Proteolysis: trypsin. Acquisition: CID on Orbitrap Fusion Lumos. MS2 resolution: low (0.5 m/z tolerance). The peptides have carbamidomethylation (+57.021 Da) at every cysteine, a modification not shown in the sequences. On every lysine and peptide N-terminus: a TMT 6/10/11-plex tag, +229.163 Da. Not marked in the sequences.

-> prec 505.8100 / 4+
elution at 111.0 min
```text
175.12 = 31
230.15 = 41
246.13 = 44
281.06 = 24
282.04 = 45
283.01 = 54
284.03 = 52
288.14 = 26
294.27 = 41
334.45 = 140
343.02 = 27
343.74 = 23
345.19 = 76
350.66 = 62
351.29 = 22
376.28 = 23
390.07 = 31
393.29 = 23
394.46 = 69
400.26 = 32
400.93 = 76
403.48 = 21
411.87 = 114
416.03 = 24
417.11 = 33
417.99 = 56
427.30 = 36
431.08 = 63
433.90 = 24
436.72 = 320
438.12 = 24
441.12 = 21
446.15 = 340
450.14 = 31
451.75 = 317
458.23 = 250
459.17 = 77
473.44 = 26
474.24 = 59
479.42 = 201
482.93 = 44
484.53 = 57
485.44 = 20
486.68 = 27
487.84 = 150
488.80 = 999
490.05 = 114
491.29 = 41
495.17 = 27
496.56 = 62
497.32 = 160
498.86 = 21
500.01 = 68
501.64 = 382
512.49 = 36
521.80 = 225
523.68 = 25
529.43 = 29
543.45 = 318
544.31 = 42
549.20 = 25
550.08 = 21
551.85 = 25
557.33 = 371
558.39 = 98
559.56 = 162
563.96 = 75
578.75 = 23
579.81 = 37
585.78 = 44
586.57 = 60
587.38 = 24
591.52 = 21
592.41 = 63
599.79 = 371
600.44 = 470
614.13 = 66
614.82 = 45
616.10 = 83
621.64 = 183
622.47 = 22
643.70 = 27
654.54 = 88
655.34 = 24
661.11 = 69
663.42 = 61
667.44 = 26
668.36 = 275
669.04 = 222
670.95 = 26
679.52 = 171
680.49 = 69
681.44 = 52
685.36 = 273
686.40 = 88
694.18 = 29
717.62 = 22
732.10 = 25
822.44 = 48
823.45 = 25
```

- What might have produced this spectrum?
  #1 KLPCQLHQVIVAR - 99%

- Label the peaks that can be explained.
  - 175.12: y1
- 246.13: y2
- 345.19: y3
- 411.87: y7++
- 446.15: b7+++
- 458.23: y4
- 459.17: y4 M+1
- 479.42: b4++
- 488.80: b8+++
- 501.64: precursor-H2O++++
- 521.80: b9+++
- 543.45: b5++
- 557.33: y5
- 558.39: y5 M+1
- 559.56: b10+++ or a1
- 599.79: b6++
- 616.10: b12+++
- 668.36: b7++ or y6-NH3
- 685.36: y6
- 686.40: y6 M+1
- 822.44: y7
- 823.45: y7 M+1

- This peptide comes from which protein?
  Calpain-2 catalytic subunit (Capn2, Q07009), residues 637 to 649.